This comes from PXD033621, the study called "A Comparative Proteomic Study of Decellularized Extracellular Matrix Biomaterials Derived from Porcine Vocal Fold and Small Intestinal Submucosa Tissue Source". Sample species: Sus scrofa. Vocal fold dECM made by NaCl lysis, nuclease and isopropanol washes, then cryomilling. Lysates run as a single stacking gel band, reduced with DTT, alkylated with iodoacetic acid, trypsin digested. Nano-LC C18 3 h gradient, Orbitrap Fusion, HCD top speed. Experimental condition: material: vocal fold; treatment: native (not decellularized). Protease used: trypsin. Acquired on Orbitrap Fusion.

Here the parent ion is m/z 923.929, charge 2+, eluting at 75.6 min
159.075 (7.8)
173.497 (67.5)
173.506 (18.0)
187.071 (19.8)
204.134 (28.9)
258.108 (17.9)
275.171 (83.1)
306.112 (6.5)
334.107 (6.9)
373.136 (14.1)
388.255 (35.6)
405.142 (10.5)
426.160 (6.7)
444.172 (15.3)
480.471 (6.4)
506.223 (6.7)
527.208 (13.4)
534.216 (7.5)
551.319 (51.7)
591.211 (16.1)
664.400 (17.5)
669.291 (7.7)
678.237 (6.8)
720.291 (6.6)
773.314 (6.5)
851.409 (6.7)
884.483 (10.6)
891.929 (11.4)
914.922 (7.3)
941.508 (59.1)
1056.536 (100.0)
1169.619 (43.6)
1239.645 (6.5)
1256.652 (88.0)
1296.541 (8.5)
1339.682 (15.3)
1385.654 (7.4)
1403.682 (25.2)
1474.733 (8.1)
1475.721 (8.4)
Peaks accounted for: y2 = 204.134 | y3 = 275.171 | y4 = 388.255 | y5 = 551.319 | y6 = 664.400 | y8 = 884.483 | y9 = 941.508 | y10 = 1056.536 | y11 = 1169.619 | y12 = 1256.652 | y13 = 1403.682 | y14 = 1474.733 | b2 = 187.071 | b3 = 258.108 | b4 = 373.136 | b5 = 444.172 | b6 = 591.211 | b7 = 678.237 | b13 = 1296.541 | y13-CH4SO = 1339.682 | b5-H2O = 426.160 | b6-CH4SO = 527.208 | b8-H2O = 773.314 | a2 = 159.075 | precursor-CH4SO 2+ = 891.929 | precursor-H2O 2+ = 914.922 | int(AM(ox)S) = 306.112 | int(DAM(ox)) = 334.107 | int(ADAM(ox)) = 405.142
Putative peptide: GEADAM(ox)SLDGGYIYIAGK 0.65 / GEADAM(ox)SLDGGYLYIAGK 0.30
The I/L forms fit the peaks equally well.
Neutral mass: 1845.843 Da